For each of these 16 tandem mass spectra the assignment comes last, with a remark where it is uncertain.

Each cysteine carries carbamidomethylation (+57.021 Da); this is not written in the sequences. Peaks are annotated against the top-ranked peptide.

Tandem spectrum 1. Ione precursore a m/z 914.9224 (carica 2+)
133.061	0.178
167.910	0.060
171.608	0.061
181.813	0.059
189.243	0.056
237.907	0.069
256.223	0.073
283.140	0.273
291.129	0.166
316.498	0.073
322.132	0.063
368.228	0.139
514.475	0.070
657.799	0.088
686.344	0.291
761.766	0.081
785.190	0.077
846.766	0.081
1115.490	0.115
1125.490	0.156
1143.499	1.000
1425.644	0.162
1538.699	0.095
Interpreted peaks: {"133.061": "y1", "291.129": "y3", "1425.644": "b13", "1538.699": "b14"}
Top hit: EAMSADRISTAEYLSAN
Match confidence: 60%
Not ruled out: something unlisted (40%)

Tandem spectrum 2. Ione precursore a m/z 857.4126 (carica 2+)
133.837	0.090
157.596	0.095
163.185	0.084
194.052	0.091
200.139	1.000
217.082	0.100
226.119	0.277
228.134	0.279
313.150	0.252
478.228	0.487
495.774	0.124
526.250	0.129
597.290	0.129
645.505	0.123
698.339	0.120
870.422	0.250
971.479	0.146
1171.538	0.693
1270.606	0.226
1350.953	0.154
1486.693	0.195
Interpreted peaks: {"526.250": "y4", "597.290": "y5", "698.339": "y6", "870.422": "y8", "971.479": "y9", "1171.538": "y11", "1270.606": "y12", "1486.693": "y14", "228.134": "b2", "200.139": "a2", "217.082": "internal SE"}
Top hit: NISEVAETTATAEYSK
Match confidence: 99%
Not ruled out: none
Explained intensity: 65%; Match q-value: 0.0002

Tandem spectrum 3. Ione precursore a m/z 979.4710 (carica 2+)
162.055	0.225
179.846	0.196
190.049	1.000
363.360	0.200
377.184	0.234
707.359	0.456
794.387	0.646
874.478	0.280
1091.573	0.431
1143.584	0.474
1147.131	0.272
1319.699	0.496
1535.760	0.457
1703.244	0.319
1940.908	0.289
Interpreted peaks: {"707.359": "y7", "794.387": "y8", "1091.573": "y11", "1319.699": "y13", "1535.760": "y15"}
Top hit: TGTYSENNLALSGSSESIK
Match confidence: 90%
Not ruled out: none
Explained intensity: 42%; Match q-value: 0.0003

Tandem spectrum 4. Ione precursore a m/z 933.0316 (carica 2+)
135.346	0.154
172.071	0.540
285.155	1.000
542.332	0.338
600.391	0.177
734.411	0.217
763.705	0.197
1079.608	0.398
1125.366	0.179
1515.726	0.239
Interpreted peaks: {"542.332": "y5", "734.411": "y14++", "172.071": "b2", "285.155": "b3"}
Top hit: GNLLPGM[+15.9949]VAEVLLPLNAK
Match confidence: 60%
Not ruled out: something unlisted (40%)

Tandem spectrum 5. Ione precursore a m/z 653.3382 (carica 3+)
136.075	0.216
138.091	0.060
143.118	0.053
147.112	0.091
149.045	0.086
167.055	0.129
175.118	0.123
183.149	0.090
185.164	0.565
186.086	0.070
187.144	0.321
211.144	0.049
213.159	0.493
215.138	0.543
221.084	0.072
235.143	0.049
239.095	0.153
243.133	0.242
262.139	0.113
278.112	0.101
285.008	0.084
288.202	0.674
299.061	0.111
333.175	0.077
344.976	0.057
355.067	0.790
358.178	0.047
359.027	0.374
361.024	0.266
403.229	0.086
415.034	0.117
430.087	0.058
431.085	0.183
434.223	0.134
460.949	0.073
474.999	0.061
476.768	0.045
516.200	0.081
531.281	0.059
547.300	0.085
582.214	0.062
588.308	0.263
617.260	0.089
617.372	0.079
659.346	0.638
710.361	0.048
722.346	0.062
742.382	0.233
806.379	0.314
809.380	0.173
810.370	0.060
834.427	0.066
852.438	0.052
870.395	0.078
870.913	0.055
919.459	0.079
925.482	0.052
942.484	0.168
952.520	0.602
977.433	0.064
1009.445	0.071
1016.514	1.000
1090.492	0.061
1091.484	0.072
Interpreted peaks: {"175.118": "y1", "288.202": "y2", "403.229": "y3", "588.308": "y5", "659.346": "y6", "806.379": "y7", "919.459": "y8", "1016.514": "y9", "213.159": "b2", "942.484": "b9", "742.382": "y7-CH4SO", "952.520": "y9-CH4SO", "185.164": "a2", "358.178": "internal PLM[+15.9949]"}
Top hit: IVITGTNNEPLM[+15.9949]AGQDLR
Match confidence: 50%
Not ruled out: IVITGTNNEPLM[+15.9949]AGQDIR (50%)
Leucine and isoleucine cannot be told apart here.

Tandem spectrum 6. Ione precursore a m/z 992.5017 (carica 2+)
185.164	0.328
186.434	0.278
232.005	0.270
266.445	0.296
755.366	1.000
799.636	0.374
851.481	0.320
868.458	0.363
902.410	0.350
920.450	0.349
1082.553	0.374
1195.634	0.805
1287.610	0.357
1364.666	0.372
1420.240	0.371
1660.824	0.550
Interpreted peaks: {"755.366": "y7", "868.458": "y8", "1082.553": "y10", "1195.634": "y11"}
Top hit: INNNWFLVDLPGYGYAK
Match confidence: 90%
Not ruled out: none
Explained intensity: 38%; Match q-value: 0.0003

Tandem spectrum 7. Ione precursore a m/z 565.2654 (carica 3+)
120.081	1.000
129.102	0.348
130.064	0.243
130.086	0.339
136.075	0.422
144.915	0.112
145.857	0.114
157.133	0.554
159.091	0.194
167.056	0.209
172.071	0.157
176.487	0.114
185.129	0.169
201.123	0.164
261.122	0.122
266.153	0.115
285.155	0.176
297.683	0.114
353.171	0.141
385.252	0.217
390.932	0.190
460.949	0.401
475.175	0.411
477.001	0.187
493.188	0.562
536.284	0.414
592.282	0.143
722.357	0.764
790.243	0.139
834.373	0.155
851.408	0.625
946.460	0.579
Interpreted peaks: {"536.284": "y4", "722.357": "y5", "851.408": "y6", "172.071": "b2", "285.155": "b3", "129.102": "y1-H2O", "130.086": "y1-NH3", "353.171": "y5-NH3++", "834.373": "y6-NH3", "120.081": "imm F", "159.091": "imm W"}
Top hit: NGLQDSEVEWNFQK
Match confidence: 90%
Not ruled out: none
Explained intensity: 45%; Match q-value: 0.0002

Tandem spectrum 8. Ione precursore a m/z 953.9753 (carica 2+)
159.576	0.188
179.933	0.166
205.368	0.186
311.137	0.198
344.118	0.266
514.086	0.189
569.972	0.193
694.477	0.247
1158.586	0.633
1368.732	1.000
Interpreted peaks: {"1158.586": "y10", "1368.732": "y12", "311.137": "b2"}
Top hit: FYGGNPIWNVAEQQGVK
Match confidence: 60%
Not ruled out: something unlisted (40%)

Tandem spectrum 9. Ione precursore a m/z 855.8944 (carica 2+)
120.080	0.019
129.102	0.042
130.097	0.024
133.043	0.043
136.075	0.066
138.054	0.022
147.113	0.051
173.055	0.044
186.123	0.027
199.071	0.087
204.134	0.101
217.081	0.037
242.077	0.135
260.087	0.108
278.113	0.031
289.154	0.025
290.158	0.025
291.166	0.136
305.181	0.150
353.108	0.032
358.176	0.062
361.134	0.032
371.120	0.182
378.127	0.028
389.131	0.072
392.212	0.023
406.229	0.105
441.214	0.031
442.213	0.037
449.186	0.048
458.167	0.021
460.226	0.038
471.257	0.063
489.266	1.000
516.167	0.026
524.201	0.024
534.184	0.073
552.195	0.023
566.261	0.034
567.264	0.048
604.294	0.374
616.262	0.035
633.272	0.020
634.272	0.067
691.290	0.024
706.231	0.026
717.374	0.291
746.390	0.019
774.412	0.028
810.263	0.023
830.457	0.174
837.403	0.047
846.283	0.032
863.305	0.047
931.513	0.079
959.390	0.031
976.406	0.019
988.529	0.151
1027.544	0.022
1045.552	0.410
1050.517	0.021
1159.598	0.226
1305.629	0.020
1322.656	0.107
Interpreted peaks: {"147.113": "y1", "204.134": "y2", "291.166": "y3", "392.212": "y4", "489.266": "y5", "604.294": "y6", "717.374": "y7", "830.457": "y8", "931.513": "y9", "988.529": "y10", "1045.552": "y11", "1159.598": "y12", "1322.656": "y13", "173.055": "b2", "260.087": "b3", "389.131": "b4", "552.195": "b5", "129.102": "y1-H2O", "186.123": "y2-H2O", "471.257": "y5-H2O", "1027.544": "y11-H2O", "1305.629": "y13-NH3", "242.077": "b3-H2O", "371.120": "b4-H2O", "534.184": "b5-H2O", "706.231": "b7-NH3", "976.406": "b10-H2O", "361.134": "a4", "524.201": "a5", "199.071": "internal SE-H2O", "217.081": "internal SE", "278.113": "internal YN", "136.075": "imm Y"}
Top hit: DGSEYNGGTILDPTSGK
Match confidence: 99%
Not ruled out: none
Explained intensity: 78%; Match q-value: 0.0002

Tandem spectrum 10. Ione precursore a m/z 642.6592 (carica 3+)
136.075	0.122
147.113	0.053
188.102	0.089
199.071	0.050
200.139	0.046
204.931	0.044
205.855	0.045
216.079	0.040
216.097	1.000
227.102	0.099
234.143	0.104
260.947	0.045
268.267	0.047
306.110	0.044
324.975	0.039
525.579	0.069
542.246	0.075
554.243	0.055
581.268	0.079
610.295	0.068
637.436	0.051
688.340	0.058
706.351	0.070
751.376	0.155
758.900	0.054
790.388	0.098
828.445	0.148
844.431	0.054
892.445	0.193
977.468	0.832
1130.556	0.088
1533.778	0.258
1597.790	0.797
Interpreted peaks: {"147.113": "y1", "234.143": "y2", "581.268": "y5", "892.445": "y8", "1130.556": "y10", "1597.790": "y14", "216.097": "b2", "828.445": "y8-CH4SO", "790.388": "y14-H2O++", "199.071": "b2-NH3", "188.102": "a2", "227.102": "internal PE", "706.351": "internal PELQHT"}
Top hit: TNIPELQHTPTLAEM[+15.9949]SK
Match confidence: 90%
Not ruled out: none
Explained intensity: 57%; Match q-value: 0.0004

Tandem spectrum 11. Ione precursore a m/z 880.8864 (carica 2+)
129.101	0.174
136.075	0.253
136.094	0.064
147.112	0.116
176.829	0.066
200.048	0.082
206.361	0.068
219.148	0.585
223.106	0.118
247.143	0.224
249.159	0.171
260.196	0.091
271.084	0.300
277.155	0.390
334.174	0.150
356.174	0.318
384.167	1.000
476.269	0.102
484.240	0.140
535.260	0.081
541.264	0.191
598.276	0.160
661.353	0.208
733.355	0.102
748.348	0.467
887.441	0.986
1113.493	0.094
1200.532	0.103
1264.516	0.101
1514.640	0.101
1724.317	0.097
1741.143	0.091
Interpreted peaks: {"147.112": "y1", "260.196": "y2", "476.269": "y4", "661.353": "y6", "887.441": "y8", "1264.516": "y11", "1514.640": "y13", "247.143": "b2", "334.174": "b3", "129.101": "y1-H2O", "1200.532": "y11-CH4SO", "219.148": "a2", "136.075": "imm Y"}
Top hit: VFSYDDM[+15.9949]PEGQTDLK
Match confidence: 99%
Not ruled out: none
Explained intensity: 44%; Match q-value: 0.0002

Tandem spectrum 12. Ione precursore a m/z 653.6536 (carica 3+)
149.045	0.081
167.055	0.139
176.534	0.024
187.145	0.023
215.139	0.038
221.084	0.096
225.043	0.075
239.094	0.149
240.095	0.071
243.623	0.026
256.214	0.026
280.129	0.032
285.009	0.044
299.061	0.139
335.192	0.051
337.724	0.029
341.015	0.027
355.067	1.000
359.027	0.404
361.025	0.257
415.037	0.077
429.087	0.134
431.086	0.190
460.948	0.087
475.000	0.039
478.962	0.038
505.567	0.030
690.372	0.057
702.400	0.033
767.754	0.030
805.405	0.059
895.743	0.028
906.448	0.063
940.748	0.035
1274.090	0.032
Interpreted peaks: {"335.192": "y3", "690.372": "y7", "805.405": "y8", "906.448": "y9"}
Top hit: SNQGFFTTGLTDGANITSK
Match confidence: 60%
Not ruled out: something unlisted (40%)

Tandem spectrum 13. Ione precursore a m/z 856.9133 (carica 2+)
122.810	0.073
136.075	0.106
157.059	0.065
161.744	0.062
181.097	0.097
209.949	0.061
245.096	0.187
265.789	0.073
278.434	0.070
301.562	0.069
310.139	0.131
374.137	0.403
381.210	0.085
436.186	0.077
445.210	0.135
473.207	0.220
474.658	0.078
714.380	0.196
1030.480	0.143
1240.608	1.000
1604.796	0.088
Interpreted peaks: {"714.380": "y6", "1030.480": "y9", "1240.608": "y11", "245.096": "b2", "374.137": "b3", "473.207": "b4", "181.097": "b2-CH4SO", "310.139": "b3-CH4SO", "445.210": "a4", "136.075": "imm Y"}
Top hit: M[+15.9949]PEVPLNSDFGYSIK
Match confidence: 90%
Not ruled out: none
Explained intensity: 77%; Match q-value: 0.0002

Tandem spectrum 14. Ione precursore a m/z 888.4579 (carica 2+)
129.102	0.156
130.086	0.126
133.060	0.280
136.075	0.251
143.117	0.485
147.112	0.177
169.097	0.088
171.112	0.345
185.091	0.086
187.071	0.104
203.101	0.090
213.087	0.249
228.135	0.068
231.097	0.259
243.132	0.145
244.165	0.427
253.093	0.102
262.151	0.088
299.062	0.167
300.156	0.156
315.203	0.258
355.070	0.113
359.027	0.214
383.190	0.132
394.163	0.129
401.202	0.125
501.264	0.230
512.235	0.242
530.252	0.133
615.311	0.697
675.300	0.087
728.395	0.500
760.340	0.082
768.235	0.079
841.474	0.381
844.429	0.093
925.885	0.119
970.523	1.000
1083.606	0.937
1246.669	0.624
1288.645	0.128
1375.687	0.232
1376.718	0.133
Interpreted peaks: {"147.112": "y1", "244.165": "y2", "315.203": "y3", "501.264": "y5", "615.311": "y6", "728.395": "y7", "841.474": "y8", "970.523": "y9", "1083.606": "y10", "1246.669": "y11", "1375.687": "y12", "171.112": "b2", "300.156": "b3", "401.202": "b4", "530.252": "b5", "129.102": "y1-H2O", "130.086": "y1-NH3", "383.190": "b4-H2O", "512.235": "b5-H2O", "675.300": "b6-H2O", "143.117": "a2", "169.097": "internal AP", "187.071": "internal GE", "203.101": "internal ET-CO", "213.087": "internal ET-H2O", "228.135": "internal IN", "231.097": "internal ET", "243.132": "internal LE", "394.163": "internal TEY", "136.075": "imm Y"}
Top hit: GLETEYLELINGEAPK
Match confidence: 99%
Not ruled out: none
Explained intensity: 84%; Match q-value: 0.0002

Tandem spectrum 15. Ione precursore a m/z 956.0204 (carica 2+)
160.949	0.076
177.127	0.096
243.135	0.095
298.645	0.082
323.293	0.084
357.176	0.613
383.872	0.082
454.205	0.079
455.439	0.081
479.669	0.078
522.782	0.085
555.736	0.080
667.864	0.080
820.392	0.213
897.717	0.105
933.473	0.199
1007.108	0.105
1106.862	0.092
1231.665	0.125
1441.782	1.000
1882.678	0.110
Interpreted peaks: {"820.392": "y8", "933.473": "y9", "1231.665": "y12", "1441.782": "y14", "243.135": "b2", "357.176": "b3"}
Top hit: LENIPINAIIGGNFSNPK
Match confidence: 90%
Not ruled out: none
Explained intensity: 63%; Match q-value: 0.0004

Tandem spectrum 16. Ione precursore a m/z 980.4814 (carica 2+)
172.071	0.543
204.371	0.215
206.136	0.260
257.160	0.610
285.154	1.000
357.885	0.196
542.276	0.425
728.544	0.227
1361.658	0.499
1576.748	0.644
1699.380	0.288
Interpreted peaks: {"542.276": "y4", "1361.658": "y12", "1576.748": "y14", "172.071": "b2", "285.154": "b3", "257.160": "a3"}
Top hit: GNIVNTTDASNFALGYFR
Match confidence: 90%
Not ruled out: none
Explained intensity: 76%; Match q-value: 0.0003

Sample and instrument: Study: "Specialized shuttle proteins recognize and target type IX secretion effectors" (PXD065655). Taxonomy: Flavobacterium johnsoniae. The study asks which PorP/SprF-like shuttle proteins recognize Type B C-terminal domains (CTDs) of type IX secretion substrates in Flavobacterium johnsoniae. Strains producing sfGFP fused to various CTDs, or periplasmic sfGFP as a control, were cross-linked and anti-GFP pull-downs were analysed by label-free quantitative proteomics, with three biological replicates each injected three times. Digestion enzyme: trypsin. The experiment used Q Exactive Plus as its mass spectrometer. Note that fragments of known charge are reported as if singly charged.